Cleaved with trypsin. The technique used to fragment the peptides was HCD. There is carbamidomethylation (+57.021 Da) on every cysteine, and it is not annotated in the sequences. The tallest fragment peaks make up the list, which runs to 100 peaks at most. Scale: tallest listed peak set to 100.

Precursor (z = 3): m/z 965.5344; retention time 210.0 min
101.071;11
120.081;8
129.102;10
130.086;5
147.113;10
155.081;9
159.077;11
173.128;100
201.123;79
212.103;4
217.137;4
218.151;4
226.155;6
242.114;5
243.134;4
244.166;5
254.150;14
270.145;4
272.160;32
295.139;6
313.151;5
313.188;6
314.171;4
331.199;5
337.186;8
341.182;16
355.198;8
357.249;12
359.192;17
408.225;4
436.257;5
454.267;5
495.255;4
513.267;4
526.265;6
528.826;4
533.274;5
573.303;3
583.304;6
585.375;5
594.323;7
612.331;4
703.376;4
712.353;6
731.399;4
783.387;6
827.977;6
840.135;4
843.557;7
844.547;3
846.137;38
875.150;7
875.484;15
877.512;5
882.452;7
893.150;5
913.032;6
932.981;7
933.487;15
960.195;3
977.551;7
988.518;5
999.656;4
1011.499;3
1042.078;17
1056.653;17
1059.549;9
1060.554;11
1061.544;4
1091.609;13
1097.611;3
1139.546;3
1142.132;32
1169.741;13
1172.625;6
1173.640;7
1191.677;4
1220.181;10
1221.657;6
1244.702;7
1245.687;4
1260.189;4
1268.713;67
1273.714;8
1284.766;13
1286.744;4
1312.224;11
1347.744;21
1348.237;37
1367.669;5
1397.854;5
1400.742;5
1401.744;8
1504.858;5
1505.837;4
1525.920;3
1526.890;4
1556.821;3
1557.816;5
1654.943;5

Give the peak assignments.
147.113 (y1 +K) | 218.151 (y2 +A) | 1056.653 (y11) | 528.826 (y11²⁺) | 1169.741 (y12 +I) | 585.375 (y12²⁺) | 1284.766 (y13 +D) | 1397.854 (y14 +I) | 1525.920 (y15 +Q) | 1654.943 (y16 +E) | 827.977 (y16²⁺) | 877.512 (y17²⁺ +V) | 913.032 (y18²⁺ +A) | 977.551 (y19²⁺ +E) | 1042.078 (y20²⁺ +E) | 1091.609 (y21²⁺ +V) | 1142.132 (y22²⁺ +T) | 1191.677 (y23²⁺ +V) | 1220.181 (y24²⁺ +G) | 1268.713 (y25²⁺ +P) | 1312.224 (y26²⁺ +S) | 875.150 (y26³⁺) | 1347.744 (y27²⁺ +A) | 201.123 (b2 +TV) | 272.160 (b3 +A) | 359.192 (b4 +S) | 513.267 (b6 +PG) | 612.331 (b7 +V) | 129.102 (y1-H2O) | 130.086 (y1-NH3) | 1260.189 (y25-NH3²⁺) | 254.150 (b3-H2O) | 341.182 (b4-H2O) | 495.255 (b6-H2O) | 594.323 (b7-H2O) | 173.128 (a2) | 244.166 (a3) | 331.199 (a4) | 155.081 (int PG) | 159.077 (int AS) | 242.114 (int SPG) | 313.151 (int ASPG) | 355.198 (int VASP) | 454.267 (int PGVTV) | 101.071 (immonium Q) | 875.484 (y26³⁺ 13C) | 1348.237 (y27²⁺ 13C)

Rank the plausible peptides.
TVASPGVTVEEAVEQIDIGGVTLLRAAAK [99%]